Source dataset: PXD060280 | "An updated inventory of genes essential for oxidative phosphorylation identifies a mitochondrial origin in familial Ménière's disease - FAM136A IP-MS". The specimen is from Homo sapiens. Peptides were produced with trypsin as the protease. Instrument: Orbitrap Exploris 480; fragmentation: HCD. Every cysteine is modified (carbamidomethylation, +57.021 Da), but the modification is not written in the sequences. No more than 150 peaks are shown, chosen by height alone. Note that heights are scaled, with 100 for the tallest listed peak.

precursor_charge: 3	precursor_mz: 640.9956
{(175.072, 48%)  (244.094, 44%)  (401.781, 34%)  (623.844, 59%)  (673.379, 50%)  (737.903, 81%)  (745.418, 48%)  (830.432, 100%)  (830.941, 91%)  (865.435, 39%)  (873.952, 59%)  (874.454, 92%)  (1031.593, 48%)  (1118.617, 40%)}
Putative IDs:
* SSSGQEVQSSAKEVTQLR [90%]
Mods: none; Monoisotopic mass: 1919.9548 Da; Precursor error: +5.3 ppm; Intensity explained: 96%; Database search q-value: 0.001; Neutral mass: 1919.965 Da
Identified fragments: 745.418 y6; 1031.593 y9; 1118.617 y10; 623.844 y11++; 673.379 y12++; 737.903 y13++; 830.432 y15++; 873.952 y16++; 175.072 b2; 865.435 y16-NH3++; 244.094 b3-H2O; 830.941 y15++ isotope; 874.454 y16++ isotope